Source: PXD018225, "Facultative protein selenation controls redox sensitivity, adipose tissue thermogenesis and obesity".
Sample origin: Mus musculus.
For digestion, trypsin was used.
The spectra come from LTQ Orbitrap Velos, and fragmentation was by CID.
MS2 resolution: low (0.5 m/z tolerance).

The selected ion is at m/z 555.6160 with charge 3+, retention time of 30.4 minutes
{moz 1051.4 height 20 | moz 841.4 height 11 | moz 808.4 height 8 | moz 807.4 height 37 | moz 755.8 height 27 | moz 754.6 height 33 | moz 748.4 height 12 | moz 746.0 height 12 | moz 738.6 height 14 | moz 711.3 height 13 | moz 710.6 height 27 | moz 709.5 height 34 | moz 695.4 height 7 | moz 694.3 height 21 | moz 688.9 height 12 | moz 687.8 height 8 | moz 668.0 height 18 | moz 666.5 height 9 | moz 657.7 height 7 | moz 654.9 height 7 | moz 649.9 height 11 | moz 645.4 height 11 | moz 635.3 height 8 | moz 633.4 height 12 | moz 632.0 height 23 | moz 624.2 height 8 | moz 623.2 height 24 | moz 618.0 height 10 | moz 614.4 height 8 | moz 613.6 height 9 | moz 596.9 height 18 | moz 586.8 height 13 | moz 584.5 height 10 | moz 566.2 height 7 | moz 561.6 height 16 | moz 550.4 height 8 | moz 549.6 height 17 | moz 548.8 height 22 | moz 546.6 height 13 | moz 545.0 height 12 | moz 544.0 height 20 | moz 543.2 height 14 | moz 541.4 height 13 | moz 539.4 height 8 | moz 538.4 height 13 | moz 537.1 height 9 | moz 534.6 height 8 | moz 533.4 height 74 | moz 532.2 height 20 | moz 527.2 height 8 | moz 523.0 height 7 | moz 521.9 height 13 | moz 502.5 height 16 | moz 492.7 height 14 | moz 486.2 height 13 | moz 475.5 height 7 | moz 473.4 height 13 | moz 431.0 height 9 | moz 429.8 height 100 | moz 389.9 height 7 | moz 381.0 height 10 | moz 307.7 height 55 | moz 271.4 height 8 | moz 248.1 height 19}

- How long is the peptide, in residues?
  11 residues.

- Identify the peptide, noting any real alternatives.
  [+229.1629]-RLDEDLAGYC[+125.0477]R
Posterior probability: 99%

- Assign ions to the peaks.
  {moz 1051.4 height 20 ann y8 | moz 841.4 height 11 ann unknown | moz 808.4 height 8 ann y6+i | moz 807.4 height 37 ann y6 | moz 755.8 height 27 ann unknown | moz 754.6 height 33 ann unknown | moz 748.4 height 12 ann unknown | moz 746.0 height 12 ann b10^2 | moz 738.6 height 14 ann unknown | moz 711.3 height 13 ann unknown | moz 710.6 height 27 ann unknown | moz 709.5 height 34 ann unknown | moz 695.4 height 7 ann y5+i | moz 694.3 height 21 ann y5 | moz 688.9 height 12 ann unknown | moz 687.8 height 8 ann unknown | moz 668.0 height 18 ann unknown | moz 666.5 height 9 ann unknown | moz 657.7 height 7 ann unknown | moz 654.9 height 7 ann unknown | moz 649.9 height 11 ann unknown | moz 645.4 height 11 ann unknown | moz 635.3 height 8 ann unknown | moz 633.4 height 12 ann unknown | moz 632.0 height 23 ann b9^2 | moz 624.2 height 8 ann y4+i | moz 623.2 height 24 ann y4 | moz 618.0 height 10 ann unknown | moz 614.4 height 8 ann unknown | moz 613.6 height 9 ann unknown | moz 596.9 height 18 ann unknown | moz 586.8 height 13 ann unknown | moz 584.5 height 10 ann unknown | moz 566.2 height 7 ann y3 | moz 561.6 height 16 ann unknown | moz 550.4 height 8 ann unknown | moz 549.6 height 17 ann unknown | moz 548.8 height 22 ann unknown | moz 546.6 height 13 ann unknown | moz 545.0 height 12 ann unknown | moz 544.0 height 20 ann unknown | moz 543.2 height 14 ann unknown | moz 541.4 height 13 ann unknown | moz 539.4 height 8 ann unknown | moz 538.4 height 13 ann unknown | moz 537.1 height 9 ann unknown | moz 534.6 height 8 ann unknown | moz 533.4 height 74 ann unknown | moz 532.2 height 20 ann unknown | moz 527.2 height 8 ann unknown | moz 523.0 height 7 ann unknown | moz 521.9 height 13 ann b7^2 | moz 502.5 height 16 ann unknown | moz 492.7 height 14 ann unknown | moz 486.2 height 13 ann b6^2 | moz 475.5 height 7 ann unknown | moz 473.4 height 13 ann unknown | moz 431.0 height 9 ann unknown | moz 429.8 height 100 ann b5^2 | moz 389.9 height 7 ann unknown | moz 381.0 height 10 ann unknown | moz 307.7 height 55 ann b3^2 | moz 271.4 height 8 ann unknown | moz 248.1 height 19 ann unknown}

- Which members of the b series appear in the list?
  b3, b5, b6, b7, b9 and b10.

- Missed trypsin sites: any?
  1 missed, following R1.

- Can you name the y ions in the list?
  y3, y4, y5, y6 and y8.

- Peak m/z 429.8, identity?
  The signal at m/z 429.8 is annotated b5^2: the first 5 residues (RLDED), charge 2+.